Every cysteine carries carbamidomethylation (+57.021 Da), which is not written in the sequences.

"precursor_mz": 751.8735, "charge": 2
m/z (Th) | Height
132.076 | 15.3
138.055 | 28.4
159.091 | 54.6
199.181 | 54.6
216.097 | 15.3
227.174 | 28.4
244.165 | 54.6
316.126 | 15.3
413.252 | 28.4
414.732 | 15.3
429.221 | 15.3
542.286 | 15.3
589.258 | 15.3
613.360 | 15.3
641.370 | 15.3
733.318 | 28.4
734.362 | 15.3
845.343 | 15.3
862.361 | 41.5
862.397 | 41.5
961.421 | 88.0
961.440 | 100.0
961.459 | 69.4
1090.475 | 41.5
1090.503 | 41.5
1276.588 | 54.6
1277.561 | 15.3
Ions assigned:
m/z 159.091: imm. W
m/z 199.181: a(2)
m/z 227.174: b(2)
m/z 244.165: y(2)
m/z 316.126: internal-WE
m/z 413.252: b(3)
m/z 542.286: b(4)
m/z 613.360: a(5)
m/z 641.370: b(5)
m/z 733.318: y(7)
m/z 845.343: y(8)-NH3
m/z 862.397: y(8)
m/z 961.440: y(9)
m/z 1090.503: y(10)
m/z 1276.588: y(11)
Top hit: LIWEVEGSSEEPK (99%)
Formula: C67H103N15O24 | Calculated mass: 1501.7300 Da | Precursor mass error: +1.6 ppm | Matched intensity: 60% | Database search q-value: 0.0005

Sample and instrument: Species: Vitis vinifera. The study optimises a vacuum-infiltration-centrifugation method to extract apoplastic fluid from grapevine leaves for simultaneous proteome and metabolome profiling. Two cultivars, Trincadeira and Regent, were sampled from clonal plants. Proteins were fractionated by 1D gel and digested in-gel. Conditions of this sample: material: leaf apoplastic fluid; extract: apoplastic proteins, methanol/ammonium acetate precipitated, in-gel trypsin digest. Protein cleavage by trypsin. The instrument used was TripleTOF 6600.